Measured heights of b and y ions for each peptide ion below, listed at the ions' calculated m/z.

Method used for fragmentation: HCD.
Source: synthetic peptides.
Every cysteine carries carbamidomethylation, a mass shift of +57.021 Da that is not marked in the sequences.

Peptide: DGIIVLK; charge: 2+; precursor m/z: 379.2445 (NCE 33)
(147.113, 69) <y1>
(173.056, 13) <b2>
(260.197, 100) <y2>
(286.140, 18) <b3>
(359.265, 45) <y3>
(399.224, 3) <b4>
(472.349, 60) <y4>
(585.433, 7) <y5>
(642.455, 3) <y6>

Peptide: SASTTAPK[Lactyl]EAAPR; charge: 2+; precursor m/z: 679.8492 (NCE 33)
(159.076, 11) <b2>
(175.119, 9) <y1>
(246.108, 4) <b3>
(272.172, 6) <y2>
(343.209, 4) <y3>
(347.156, 1) <b4>
(372.206, 1) <y6++>
(414.246, 6) <y4>
(420.732, 22) <y7++>
(456.251, 5) <y8++>
(519.241, 1) <b6>
(543.289, 4) <y5>
(557.299, 1) <y10++>
(743.405, 3) <y6>
(840.457, 100) <y7>
(911.495, 32) <y8>
(1012.542, 23) <y9>
(1113.590, 7) <y10>
(1200.622, 5) <y11>

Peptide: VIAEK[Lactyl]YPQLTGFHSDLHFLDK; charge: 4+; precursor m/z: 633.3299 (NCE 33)
(147.113, 48) <y1>
(213.160, 46) <b2>
(262.140, 32) <y2>
(284.197, 15) <b3>
(307.181, 4) <b5++>
(375.224, 17) <y3>
(386.721, 7) <y6++>
(413.239, 9) <b4>
(522.292, 27) <y4>
(553.283, 11) <y14+++>
(556.280, 17) <y9++>
(585.634, 16) <y15+++>
(613.356, 16) <b5>
(658.325, 13) <y11++>
(659.351, 12) <y5>
(708.849, 45) <y12++>
(765.391, 58) <y13++>
(772.435, 19) <y6>
(776.419, 14) <b6>
(829.420, 18) <y14++>
(877.947, 100) <y15++>
(887.462, 14) <y7>
(959.478, 37) <y16++>
(974.494, 29) <y8>
(1111.553, 21) <y9>
(1258.621, 6) <y10>
(1315.643, 17) <y11>
(1416.691, 22) <y12>
(1529.775, 8) <y13>

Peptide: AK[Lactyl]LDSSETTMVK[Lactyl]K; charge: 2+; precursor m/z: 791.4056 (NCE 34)
(147.113, 9) <y1>
(272.160, 100) <b2>
(347.229, 39) <y2>
(385.245, 17) <b3>
(446.297, 22) <y3>
(500.271, 2) <b4>
(577.338, 11) <y4>
(678.385, 11) <y5>
(779.433, 11) <y6>
(908.476, 8) <y7>
(995.508, 14) <y8>
(1082.540, 25) <y9>
(1197.567, 49) <y10>
(1310.651, 64) <y11>

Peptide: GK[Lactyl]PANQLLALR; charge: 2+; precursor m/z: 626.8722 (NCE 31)
(175.119, 11) <y1>
(258.145, 35) <b2>
(288.203, 4) <y2>
(355.198, 4) <b3>
(359.240, 7) <y3>
(414.259, 1) <y7++>
(426.235, 1) <b4>
(472.324, 7) <y4>
(498.303, 40) <y9++>
(585.408, 7) <y5>
(598.362, 4) <y10++>
(713.467, 5) <y6>
(781.420, 1) <b7>
(827.510, 19) <y7>
(894.504, 1) <b8>
(898.547, 9) <y8>
(965.541, 1) <b9>
(995.600, 100) <y9>

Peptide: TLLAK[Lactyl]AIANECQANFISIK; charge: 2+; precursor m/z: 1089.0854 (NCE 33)
(147.113, 39) <y1>
(215.139, 100) <b2>
(260.197, 20) <y2>
(328.223, 72) <b3>
(347.229, 88) <y3>
(399.260, 50) <b4>
(460.313, 38) <y4>
(599.376, 28) <b5>
(607.381, 40) <y5>
(670.413, 51) <b6>
(721.424, 49) <y6>
(783.497, 13) <b7>
(792.461, 31) <y7>
(854.535, 7) <b8>
(920.520, 16) <y8>
(1080.551, 5) <y9>
(1097.620, 6) <b10>

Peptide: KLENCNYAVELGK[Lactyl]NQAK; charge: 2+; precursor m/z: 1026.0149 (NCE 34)
(147.113, 23) <y1>
(218.150, 30) <y2>
(346.208, 20) <y3>
(371.229, 36) <b3>
(460.251, 59) <y4>
(485.272, 16) <b4>
(667.824, 24) <b11++>
(717.389, 100) <y6>
(830.473, 47) <y7>
(959.516, 67) <y8>
(1058.584, 39) <y9>
(1129.621, 61) <y10>
(1292.684, 19) <y11>
(1406.727, 17) <y12>

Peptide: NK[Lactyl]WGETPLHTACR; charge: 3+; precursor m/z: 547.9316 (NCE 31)
(175.119, 40) <y1>
(203.597, 1) <y3++>
(251.126, 1) <b3++>
(315.166, 100) <b2>
(335.150, 1) <y2>
(406.187, 3) <y3>
(427.719, 1) <y7++>
(443.209, 4) <b7++>
(478.243, 1) <y8++>
(501.246, 31) <b3>
(542.764, 2) <y9++>
(558.267, 1) <b4>
(571.275, 7) <y10++>
(618.804, 1) <b10++>
(687.310, 5) <b5>
(788.357, 3) <b6>
(955.478, 1) <y8>
(998.494, 1) <b8>
(1141.542, 2) <y10>

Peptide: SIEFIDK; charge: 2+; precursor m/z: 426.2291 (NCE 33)
(147.113, 41) <y1>
(201.123, 13) <b2>
(262.140, 100) <y2>
(330.166, 88) <b3>
(375.224, 22) <y3>
(477.234, 99) <b4>
(522.292, 34) <y4>
(590.318, 6) <b5>
(651.335, 12) <y5>

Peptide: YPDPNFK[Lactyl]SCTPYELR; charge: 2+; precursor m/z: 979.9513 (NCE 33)
(175.119, 53) <y1>
(261.123, 27) <b2>
(288.203, 79) <y2>
(376.150, 50) <b3>
(417.246, 14) <y3>
(473.203, 3) <b4>
(580.309, 8) <y4>
(587.246, 9) <b5>
(677.362, 100) <y5>
(734.314, 6) <b6>
(778.409, 33) <y6>
(934.430, 7) <b7>

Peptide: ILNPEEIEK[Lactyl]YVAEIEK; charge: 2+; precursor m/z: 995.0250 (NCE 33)
(147.113, 30) <y1>
(227.175, 100) <b2>
(276.155, 32) <y2>
(341.218, 39) <b3>
(389.239, 28) <y3>
(518.282, 25) <y4>
(589.319, 70) <y5>
(688.388, 52) <y6>
(696.356, 9) <b6>
(824.919, 58) <y13++>
(851.451, 81) <y7>
(1051.567, 45) <y8>
(1180.610, 100) <y9>
(1293.694, 74) <y10>
(1422.736, 47) <y11>
(1551.779, 23) <y12>
(1648.832, 74) <y13>
(1762.875, 8) <y14>

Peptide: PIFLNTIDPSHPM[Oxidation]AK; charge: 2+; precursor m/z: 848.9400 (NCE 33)
(147.113, 54) <y1>
(211.144, 100) <b2>
(218.150, 26) <y2>
(358.213, 93) <b3>
(462.238, 85) <y4>
(783.382, 100) <y7>
(898.409, 26) <y8>
(1011.493, 21) <y9>
(1226.583, 23) <y11>
(1339.667, 19) <y12>

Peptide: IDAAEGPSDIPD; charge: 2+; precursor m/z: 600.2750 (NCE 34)
(229.118, 7) <b2>
(231.098, 100) <y2>
(300.155, 7) <b3>
(344.182, 1) <y3>
(371.193, 3) <b4>
(500.235, 4) <b5>
(557.257, 2) <b6>
(856.368, 5) <b9>